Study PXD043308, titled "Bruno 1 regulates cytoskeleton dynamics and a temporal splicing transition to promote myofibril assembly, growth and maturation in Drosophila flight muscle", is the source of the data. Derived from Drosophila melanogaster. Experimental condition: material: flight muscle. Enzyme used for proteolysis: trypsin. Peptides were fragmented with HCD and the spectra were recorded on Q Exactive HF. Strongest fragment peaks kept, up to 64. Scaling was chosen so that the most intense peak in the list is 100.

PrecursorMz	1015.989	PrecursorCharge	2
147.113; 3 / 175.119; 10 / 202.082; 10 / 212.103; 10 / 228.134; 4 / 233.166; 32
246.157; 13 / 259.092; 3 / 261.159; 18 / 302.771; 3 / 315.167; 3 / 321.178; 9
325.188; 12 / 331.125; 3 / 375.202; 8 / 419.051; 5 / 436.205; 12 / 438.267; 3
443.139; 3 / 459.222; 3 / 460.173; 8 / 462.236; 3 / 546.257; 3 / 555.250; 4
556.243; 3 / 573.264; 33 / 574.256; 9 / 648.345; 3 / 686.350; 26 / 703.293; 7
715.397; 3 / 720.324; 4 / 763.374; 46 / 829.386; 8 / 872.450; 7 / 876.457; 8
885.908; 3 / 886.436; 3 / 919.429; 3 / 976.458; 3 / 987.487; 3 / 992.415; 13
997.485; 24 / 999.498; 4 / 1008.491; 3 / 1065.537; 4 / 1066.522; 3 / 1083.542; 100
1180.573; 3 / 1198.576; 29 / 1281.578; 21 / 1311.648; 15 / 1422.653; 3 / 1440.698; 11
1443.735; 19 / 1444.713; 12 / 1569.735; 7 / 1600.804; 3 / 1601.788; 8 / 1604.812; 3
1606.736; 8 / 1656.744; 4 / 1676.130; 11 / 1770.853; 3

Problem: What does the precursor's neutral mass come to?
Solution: By the relation M = (m/z − 1.00728) × 2, M is 2029.963 Da.

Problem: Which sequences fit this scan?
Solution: FLNSEELDPNSVLHDSSK
Probability: 99%

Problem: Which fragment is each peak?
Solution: 147.113 y1 +K; 321.178 y3 +SS; 436.205 y4 +D; 573.264 y5 +H; 686.350 y6 +L; 872.450 y8 +SV; 1083.542 y10 +PN; 1198.576 y11 +D; 1311.648 y12 +L; 1440.698 y13 +E; 1569.735 y14 +E; 885.908 y16++ +NS; 261.159 b2 +FL; 375.202 b3 +N; 462.236 b4 +S; 720.324 b6 +EE; 555.250 y5-H2O; 556.243 y5-NH3; 1065.537 y10-H2O; 1066.522 y10-NH3; 1180.573 y11-H2O; 574.256 b5-NH3; 703.293 b6-NH3; 233.166 a2; 202.082 internal NS; 212.103 internal PN; 228.134 internal LN; 259.092 internal EE; 315.167 internal LNS; 331.125 internal NSE; 648.345 internal PNSVLH